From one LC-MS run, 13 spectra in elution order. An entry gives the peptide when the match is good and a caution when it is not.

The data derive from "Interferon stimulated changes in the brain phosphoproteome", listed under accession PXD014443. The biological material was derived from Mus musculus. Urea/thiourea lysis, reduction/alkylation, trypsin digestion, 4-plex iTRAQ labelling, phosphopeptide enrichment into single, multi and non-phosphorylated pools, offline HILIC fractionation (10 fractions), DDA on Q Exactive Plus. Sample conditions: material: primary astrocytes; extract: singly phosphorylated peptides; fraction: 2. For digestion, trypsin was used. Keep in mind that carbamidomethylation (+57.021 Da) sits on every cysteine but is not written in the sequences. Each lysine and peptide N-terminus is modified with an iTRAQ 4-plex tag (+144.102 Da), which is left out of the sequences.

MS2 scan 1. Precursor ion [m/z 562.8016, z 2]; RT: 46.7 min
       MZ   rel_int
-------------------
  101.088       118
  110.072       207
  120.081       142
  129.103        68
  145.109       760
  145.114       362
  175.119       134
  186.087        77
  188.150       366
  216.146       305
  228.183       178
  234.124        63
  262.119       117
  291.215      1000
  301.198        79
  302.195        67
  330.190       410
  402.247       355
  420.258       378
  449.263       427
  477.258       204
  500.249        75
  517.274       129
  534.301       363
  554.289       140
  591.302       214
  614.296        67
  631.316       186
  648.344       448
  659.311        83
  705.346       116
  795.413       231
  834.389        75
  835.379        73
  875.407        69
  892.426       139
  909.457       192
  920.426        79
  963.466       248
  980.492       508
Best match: ANFNNEK 0.99
Assigned peaks: 291.215 [y1], 145.109 [intact tag], 648.344 [y4], 449.263 [a3], 330.190 [b2], 420.258 [y2], 188.150 [a1], 534.301 [y3], 402.247 [y2-H2O], 216.146 [b1], 795.413 [y5], 591.302 [b4], 477.258 [b3], 909.457 [y6], 631.316 [y4-NH3], 120.081 [Imm-F], 554.289 [precursor-NH3^2], 892.426 [y6-NH3], 517.274 [y3-NH3], 262.119 [int(NF)], 705.346 [b5], 834.389 [b6], 302.195 [a2], 234.124 [int(NF-CO)]

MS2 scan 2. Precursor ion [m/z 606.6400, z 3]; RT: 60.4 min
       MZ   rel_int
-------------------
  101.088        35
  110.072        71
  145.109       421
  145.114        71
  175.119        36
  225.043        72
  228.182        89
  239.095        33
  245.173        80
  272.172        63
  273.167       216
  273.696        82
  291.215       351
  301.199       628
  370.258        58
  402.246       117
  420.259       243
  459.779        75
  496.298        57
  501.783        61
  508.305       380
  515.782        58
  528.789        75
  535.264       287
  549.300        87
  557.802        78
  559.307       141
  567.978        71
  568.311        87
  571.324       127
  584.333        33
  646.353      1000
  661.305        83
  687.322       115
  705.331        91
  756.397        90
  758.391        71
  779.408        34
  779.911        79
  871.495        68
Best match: QFDTS[Phospho]PKPEEK 0.85 / QFDT[Phospho]SPKPEEK 0.15
Assigned peaks for the first candidate: 646.353 [y4], 145.109 [intact tag], 508.305 [y6^2], 291.215 [y1], 535.264 [b3], 420.259 [y2], 273.167 [b1], 402.246 [y2-H2O], 705.331 [b5-H3PO4], 549.300 [y3], 245.173 [a1], 459.779 [y5^2], 370.258 [int(PK)]

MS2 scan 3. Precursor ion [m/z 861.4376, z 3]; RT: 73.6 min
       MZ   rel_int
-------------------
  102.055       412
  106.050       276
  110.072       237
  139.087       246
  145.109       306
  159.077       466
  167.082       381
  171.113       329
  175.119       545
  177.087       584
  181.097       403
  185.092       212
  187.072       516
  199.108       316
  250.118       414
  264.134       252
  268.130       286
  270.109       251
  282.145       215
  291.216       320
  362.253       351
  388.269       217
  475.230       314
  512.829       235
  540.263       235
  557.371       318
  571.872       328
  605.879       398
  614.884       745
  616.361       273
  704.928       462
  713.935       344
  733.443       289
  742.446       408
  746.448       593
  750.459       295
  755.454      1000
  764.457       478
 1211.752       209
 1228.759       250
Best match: ITRKPASVSPTTPTS[Phospho]PTEGEAS 0.25 / ITRKPASVSPTT[Phospho]PTSPTEGEAS 0.15 / ITRKPASVSPT[Phospho]TPTSPTEGEAS 0.05 / ITRKPASVSPTTPTSPT[Phospho]EGEAS 0.05
Assigned peaks for the first candidate: 755.454 [b12-H2O^2], 614.884 [b9^2], 177.087 [y2], 764.457 [b12^2], 159.077 [y2-H2O], 704.928 [b11-H2O^2], 102.055 [Imm-E], 605.879 [b9-H2O^2], 713.935 [b11^2], 145.109 [intact tag], 106.050 [y1], 1228.759 [b9], 512.829 [b7-H2O^2]

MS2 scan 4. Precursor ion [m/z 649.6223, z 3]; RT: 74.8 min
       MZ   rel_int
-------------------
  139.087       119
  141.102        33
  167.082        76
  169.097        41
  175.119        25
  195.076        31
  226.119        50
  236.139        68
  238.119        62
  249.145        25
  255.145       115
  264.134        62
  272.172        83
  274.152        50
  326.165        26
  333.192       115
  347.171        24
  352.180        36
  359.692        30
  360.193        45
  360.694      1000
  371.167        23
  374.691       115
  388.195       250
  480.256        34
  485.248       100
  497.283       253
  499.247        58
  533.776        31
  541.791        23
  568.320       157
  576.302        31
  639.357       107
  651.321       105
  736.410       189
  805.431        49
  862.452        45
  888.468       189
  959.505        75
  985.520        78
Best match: ENPPS[Phospho]PPTS[Phospho]PAAPQPR 0.95
Assigned peaks: 497.283 [y4], 388.195 [b2], 736.410 [y7], 568.320 [y5], 255.145 [y2-NH3], 639.357 [y6], 651.321 [b5-H3PO4], 485.248 [b3], 272.172 [y2], 274.152 [b1], 805.431 [y8-H3PO4], 480.256 [y4-NH3], 175.119 [y1], 249.145 [y4^2], 371.167 [b2-NH3]

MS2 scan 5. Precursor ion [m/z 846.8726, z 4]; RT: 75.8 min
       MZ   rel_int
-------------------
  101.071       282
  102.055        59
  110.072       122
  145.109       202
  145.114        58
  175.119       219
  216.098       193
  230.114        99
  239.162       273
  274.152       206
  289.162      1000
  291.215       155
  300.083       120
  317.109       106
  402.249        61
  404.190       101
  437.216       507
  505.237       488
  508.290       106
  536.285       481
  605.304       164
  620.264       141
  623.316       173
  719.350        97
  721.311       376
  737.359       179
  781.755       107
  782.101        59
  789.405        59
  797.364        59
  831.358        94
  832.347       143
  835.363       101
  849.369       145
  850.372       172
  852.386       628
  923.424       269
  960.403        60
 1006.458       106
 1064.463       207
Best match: EYVSNDATQS[Phospho]DDEEKLQSQQTDTDGGR 0.70 / EYVSNDAT[Phospho]QSDDEEKLQSQQTDTDGGR 0.25
Assigned peaks for the first candidate: 289.162 [y3], 852.386 [b6], 437.216 [b2], 505.237 [y5], 536.285 [b3], 721.311 [y7], 101.071 [Imm-Q], 923.424 [b7], 175.119 [y1], 1064.463 [y10], 274.152 [b1], 145.109 [intact tag], 216.098 [int(QS)], 737.359 [b5], 623.316 [b4], 605.304 [b4-H2O], 849.369 [y8], 832.347 [y8-NH3], 620.264 [y6], 508.290 [a3], 317.109 [int(SND)], 1006.458 [b8-H2O], 835.363 [b6-NH3], 404.190 [y4], 230.114 [int(TQ)], 719.350 [b5-H2O], 831.358 [y8-H2O], 402.249 [int(EK)], 960.403 [y9-NH3], 102.055 [Imm-E], 789.405 [y13^2]

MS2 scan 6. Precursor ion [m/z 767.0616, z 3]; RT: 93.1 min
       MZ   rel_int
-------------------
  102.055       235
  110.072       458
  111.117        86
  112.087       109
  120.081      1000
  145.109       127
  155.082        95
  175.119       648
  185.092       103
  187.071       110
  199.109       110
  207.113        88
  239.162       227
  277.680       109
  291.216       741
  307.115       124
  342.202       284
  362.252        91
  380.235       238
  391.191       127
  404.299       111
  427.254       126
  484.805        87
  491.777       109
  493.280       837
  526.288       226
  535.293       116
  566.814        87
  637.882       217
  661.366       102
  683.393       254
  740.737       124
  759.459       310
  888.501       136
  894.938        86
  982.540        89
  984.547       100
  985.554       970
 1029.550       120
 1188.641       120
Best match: RAS[Phospho]LEIGESFPEGTKGPR 0.99
Assigned peaks: 120.081 [Imm-F], 985.554 [y8], 493.280 [y8^2], 175.119 [y1], 759.459 [y6], 342.202 [b5-H3PO4^2], 683.393 [b5-H3PO4], 380.235 [y6^2], 102.055 [Imm-E], 888.501 [y7], 145.109 [intact tag], 391.191 [b5^2], 427.254 [b7-H3PO4^2], 535.293 [b9-H3PO4^2], 187.071 [int(GE)], 112.087 [Imm-R-NH3], 277.680 [b4-H3PO4^2], 491.777 [b8-H3PO4^2], 155.082 [int(GP)], 982.540 [b8-H3PO4], 566.814 [y9^2]

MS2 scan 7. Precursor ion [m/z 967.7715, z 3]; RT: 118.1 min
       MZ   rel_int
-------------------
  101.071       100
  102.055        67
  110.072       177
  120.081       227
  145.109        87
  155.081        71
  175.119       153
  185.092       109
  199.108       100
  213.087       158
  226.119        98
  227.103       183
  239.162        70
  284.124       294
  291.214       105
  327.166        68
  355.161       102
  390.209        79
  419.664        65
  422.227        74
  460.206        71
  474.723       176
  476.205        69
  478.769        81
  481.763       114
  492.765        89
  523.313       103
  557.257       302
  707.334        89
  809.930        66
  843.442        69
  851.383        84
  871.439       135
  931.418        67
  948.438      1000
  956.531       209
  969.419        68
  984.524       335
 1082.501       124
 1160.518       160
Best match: EDSRGS[Phospho]LIPEGATGFPDPGSTSENTR 0.65 / EDS[Phospho]RGSLIPEGATGFPDPGSTSENTR 0.20
Assigned peaks for the first candidate: 948.438 [y9], 984.524 [b8-H3PO4], 284.124 [int(PEG)], 120.081 [Imm-F], 227.103 [int(PE)], 474.723 [y9^2], 1160.518 [y11], 213.087 [int(PD)], 175.119 [y1], 871.439 [b7-H3PO4], 1082.501 [b8], 185.092 [int(PD-CO)], 355.161 [int(PEGA)], 199.108 [int(PE-CO)], 492.765 [b8-H3PO4^2], 707.334 [y6], 145.109 [intact tag], 851.383 [y8], 390.209 [y3], 155.081 [int(PG)], 969.419 [b7], 102.055 [Imm-E], 931.418 [y9-NH3], 419.664 [b6-H2O^2]

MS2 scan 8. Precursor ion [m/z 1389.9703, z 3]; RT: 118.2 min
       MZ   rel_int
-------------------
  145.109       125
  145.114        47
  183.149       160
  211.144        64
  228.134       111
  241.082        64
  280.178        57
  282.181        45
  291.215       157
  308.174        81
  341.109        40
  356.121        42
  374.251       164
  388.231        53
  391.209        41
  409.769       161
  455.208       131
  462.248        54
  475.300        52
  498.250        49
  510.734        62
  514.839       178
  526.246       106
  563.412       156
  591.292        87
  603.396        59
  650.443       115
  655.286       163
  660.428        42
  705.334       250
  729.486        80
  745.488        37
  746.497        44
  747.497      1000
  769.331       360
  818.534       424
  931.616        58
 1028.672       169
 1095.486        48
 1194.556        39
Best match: YM[Oxidation]AENPTAGVVQEEEEDNLEYDS[Phospho]DGNPIAPSKK 0.80 / YM[Oxidation]AENPTAGVVQEEEEDNLEY[Phospho]DSDGNPIAPSKK 0.10
Assigned peaks for the first candidate: 747.497 [y4], 818.534 [y5], 769.331 [b5], 705.334 [b5-CH4SO], 514.839 [y7^2], 1028.672 [y7], 374.251 [y4^2], 655.286 [b4], 409.769 [y5^2], 183.149 [int(PI-CO)], 291.215 [y1], 563.412 [y2], 455.208 [b2], 145.109 [intact tag], 650.443 [y3], 228.134 [int(VQ)], 526.246 [b3], 591.292 [b4-CH4SO], 308.174 [b1], 729.486 [y4-H2O], 211.144 [int(PI)], 931.616 [y6], 280.178 [a1], 462.248 [b3-CH4SO], 498.250 [a3], 1095.486 [b9], 282.181 [int(PIA)], 391.209 [b2-CH4SO], 1194.556 [b10]

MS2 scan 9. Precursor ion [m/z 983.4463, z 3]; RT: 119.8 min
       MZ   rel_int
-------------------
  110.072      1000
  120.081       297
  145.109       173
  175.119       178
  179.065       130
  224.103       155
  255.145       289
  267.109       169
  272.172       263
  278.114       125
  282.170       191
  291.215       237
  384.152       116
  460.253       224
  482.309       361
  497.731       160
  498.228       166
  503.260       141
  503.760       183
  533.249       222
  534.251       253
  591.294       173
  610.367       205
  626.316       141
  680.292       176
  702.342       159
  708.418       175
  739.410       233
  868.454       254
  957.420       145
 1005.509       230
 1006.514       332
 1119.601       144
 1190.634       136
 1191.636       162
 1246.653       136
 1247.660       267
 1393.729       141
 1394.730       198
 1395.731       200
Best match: HFSQS[Phospho]EDTGNEVFGALHEEQPLPR 0.45 / HFS[Phospho]QSEDTGNEVFGALHEEQPLPR 0.35 / HFSQSEDT[Phospho]GNEVFGALHEEQPLPR 0.05
Assigned peaks for the first candidate: 110.072 [Imm-H], 482.309 [y4], 120.081 [Imm-F], 255.145 [y2-NH3], 272.172 [y2], 868.454 [y7], 739.410 [y6], 1005.509 [y8], 610.367 [y5], 1395.731 [y12 2nd isotope], 1394.730 [y12 isotope], 282.170 [b1], 175.119 [y1], 145.109 [intact tag], 267.109 [int(HE)], 957.420 [b7-H3PO4], 503.260 [y8^2], 1393.729 [y12], 626.316 [b4-H2O], 1246.653 [y11]

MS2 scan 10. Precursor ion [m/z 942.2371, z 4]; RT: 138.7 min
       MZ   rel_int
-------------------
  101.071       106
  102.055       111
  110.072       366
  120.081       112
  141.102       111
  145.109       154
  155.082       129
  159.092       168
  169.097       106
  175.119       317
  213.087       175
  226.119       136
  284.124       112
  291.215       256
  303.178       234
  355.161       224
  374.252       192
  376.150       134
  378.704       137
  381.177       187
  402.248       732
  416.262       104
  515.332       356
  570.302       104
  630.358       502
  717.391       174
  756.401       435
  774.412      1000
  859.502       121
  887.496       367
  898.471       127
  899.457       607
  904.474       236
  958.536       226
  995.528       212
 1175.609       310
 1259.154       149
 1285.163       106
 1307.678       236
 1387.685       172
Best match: SAVLDSGLAPPGEAVTS[Phospho]PVRLHPDYIPQEELQR 0.80 / SAVLDSGLAPPGEAVT[Phospho]SPVRLHPDYIPQEELQR 0.10
Assigned peaks for the first candidate: 774.412 [b7], 402.248 [b3], 899.457 [y7], 630.358 [b5], 756.401 [b7-H2O], 887.496 [b8], 110.072 [Imm-H], 515.332 [b4], 175.119 [y1], 1175.609 [y9], 303.178 [b2], 958.536 [b9], 355.161 [int(PQE)], 995.528 [y16^2], 374.252 [a3], 381.177 [int(PPGE)], 213.087 [int(PD)], 717.391 [b6], 1387.685 [y11], 145.109 [intact tag], 226.119 [int(PQ)], 376.150 [int(PDY)], 155.082 [int(PG)], 859.502 [a8], 284.124 [int(PGE)], 102.055 [Imm-E], 141.102 [int(AP-CO)], 101.071 [Imm-Q], 169.097 [int(AP)], 416.262 [y3]

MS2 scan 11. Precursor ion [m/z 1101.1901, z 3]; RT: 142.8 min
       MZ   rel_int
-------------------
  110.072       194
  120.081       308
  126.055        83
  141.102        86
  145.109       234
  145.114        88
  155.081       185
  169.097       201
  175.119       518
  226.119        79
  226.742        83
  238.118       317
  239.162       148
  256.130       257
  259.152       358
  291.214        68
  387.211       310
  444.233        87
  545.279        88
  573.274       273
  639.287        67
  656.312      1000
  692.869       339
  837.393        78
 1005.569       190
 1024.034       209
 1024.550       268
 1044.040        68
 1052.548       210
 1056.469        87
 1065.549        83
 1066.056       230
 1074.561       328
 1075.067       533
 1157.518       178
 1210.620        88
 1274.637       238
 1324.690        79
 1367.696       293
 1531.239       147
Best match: NQGET[Phospho]PTSDTPGTFFLPASLSANNTPTRR 0.90
Assigned peaks: 656.312 [b5-H3PO4], 1075.067 [y20^2 isotope], 175.119 [y1], 259.152 [b1], 692.869 [y13^2], 1074.561 [y20^2], 238.118 [int(TPG-H2O)], 387.211 [b2], 120.081 [Imm-F], 1367.696 [y13-NH3], 573.274 [b4], 256.130 [int(TPG)], 1274.637 [y24^2], 145.109 [intact tag], 1066.056 [y20-NH3^2], 1024.034 [y19^2], 169.097 [int(PA)], 155.081 [int(PG)], 1157.518 [b10-H3PO4], 545.279 [a4], 444.233 [b3], 1056.469 [b9-H3PO4], 141.102 [int(PA-CO)], 1065.549 [y20-H2O^2]

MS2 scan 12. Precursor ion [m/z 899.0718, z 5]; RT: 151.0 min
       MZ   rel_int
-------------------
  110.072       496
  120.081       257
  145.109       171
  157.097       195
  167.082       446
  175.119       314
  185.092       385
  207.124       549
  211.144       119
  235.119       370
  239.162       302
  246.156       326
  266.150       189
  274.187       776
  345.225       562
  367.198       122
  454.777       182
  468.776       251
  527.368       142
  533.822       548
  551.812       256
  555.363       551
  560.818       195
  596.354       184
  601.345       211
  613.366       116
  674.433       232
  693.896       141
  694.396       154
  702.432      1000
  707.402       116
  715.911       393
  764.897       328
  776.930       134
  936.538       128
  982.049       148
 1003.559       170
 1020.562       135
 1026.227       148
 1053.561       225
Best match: TVPLFPHPS[Phospho]VPSLSPTESKPALQPSPPTS[Phospho]PVRTPLEVR 0.30 / TVPLFPHPSVPSLSPTESKPALQPS[Phospho]PPTS[Phospho]PVRTPLEVR 0.20 / TVPLFPHPSVPSLS[Phospho]PTESKPALQPSPPTS[Phospho]PVRTPLEVR 0.15
Assigned peaks for the first candidate: 702.432 [b5], 274.187 [y2], 345.225 [b2], 555.363 [b4], 207.124 [int(PH-CO)], 533.822 [y9^2], 110.072 [Imm-H], 167.082 [int(PS-H2O)], 715.911 [y13-H3PO4^2], 185.092 [int(PS)], 235.119 [int(PH)], 764.897 [y13^2], 246.156 [b1], 175.119 [y1], 120.081 [Imm-F], 551.812 [b9-H3PO4^2], 468.776 [b7^2], 674.433 [a5], 601.345 [b10-H3PO4^2], 157.097 [int(PS-CO)], 145.109 [intact tag], 527.368 [a4], 936.538 [b7], 211.144 [int(PL)], 613.366 [y5]

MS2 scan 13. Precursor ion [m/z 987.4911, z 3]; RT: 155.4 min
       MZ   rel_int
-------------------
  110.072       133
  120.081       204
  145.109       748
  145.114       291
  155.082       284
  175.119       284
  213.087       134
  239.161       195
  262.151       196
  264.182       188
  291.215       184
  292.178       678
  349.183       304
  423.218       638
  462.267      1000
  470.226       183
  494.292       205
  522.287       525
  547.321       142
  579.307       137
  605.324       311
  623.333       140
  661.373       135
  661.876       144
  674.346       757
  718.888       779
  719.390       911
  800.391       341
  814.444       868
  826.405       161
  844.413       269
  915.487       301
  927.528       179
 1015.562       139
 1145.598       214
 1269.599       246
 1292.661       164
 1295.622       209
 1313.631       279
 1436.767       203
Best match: FMVTPTKIDDIPGLSDTS[Phospho]PDLSSR 0.90 / FMVTPTKIDDIPGLSDT[Phospho]SPDLSSR 0.10
Assigned peaks for the first candidate: 462.267 [y4], 719.390 [b10^2 isotope], 814.444 [int(PTKIDD)], 718.888 [b10^2], 674.346 [y6], 145.109 [intact tag], 292.178 [b1], 423.218 [b2], 522.287 [b3], 605.324 [b4-H2O], 349.183 [y3], 155.082 [int(PG)], 175.119 [y1], 1313.631 [y13-H3PO4], 844.413 [y8-H3PO4], 494.292 [a3], 120.081 [Imm-F], 1436.767 [b10], 262.151 [y2], 264.182 [a1], 470.226 [int(PGLSD)], 661.876 [b9^2 isotope], 547.321 [b7^2], 623.333 [b4], 661.373 [b9^2], 213.087 [int(PD)]